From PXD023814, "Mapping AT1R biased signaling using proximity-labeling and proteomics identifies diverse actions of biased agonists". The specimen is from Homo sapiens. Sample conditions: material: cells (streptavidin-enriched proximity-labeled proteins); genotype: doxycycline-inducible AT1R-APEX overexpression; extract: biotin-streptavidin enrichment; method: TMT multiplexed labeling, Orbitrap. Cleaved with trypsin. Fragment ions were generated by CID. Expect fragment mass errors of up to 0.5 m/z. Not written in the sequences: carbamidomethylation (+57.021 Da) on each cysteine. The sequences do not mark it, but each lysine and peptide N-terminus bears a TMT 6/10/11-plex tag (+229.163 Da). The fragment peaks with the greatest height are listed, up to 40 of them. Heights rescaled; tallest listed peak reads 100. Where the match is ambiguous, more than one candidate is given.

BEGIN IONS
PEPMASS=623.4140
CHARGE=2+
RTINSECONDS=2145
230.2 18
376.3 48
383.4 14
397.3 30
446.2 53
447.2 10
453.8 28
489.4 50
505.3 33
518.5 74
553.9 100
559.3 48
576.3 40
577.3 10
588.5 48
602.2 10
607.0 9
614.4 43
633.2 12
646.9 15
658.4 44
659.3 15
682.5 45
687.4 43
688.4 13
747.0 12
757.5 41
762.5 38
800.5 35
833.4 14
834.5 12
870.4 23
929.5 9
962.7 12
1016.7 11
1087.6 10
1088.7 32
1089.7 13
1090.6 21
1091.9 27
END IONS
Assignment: SEIVVLK
Certainty: 99%
Modifications: only the fixed ones
Monoisotopic mass: 1244.8110 Da
Bonds covered: 6 of 6
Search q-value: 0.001
From protein: Cilium assembly protein DZIP1 (DZIP1, Q86YF9)
Position in protein: 241-247
Species: Homo sapiens
Neutral mass: 1244.813 Da
Order not shown by the fragments: none
Identified fragments: [(376.3, "y1"), (446.2, "b2"), (447.2, "b2+i"), (489.4, "y2"), (559.3, "b3"), (588.5, "y3"), (614.4, "precursor-18^2"), (658.4, "b4"), (659.3, "b4+i"), (687.4, "y4"), (688.4, "y4+i"), (757.5, "b5"), (800.5, "y5"), (870.4, "b6"), (929.5, "y6")]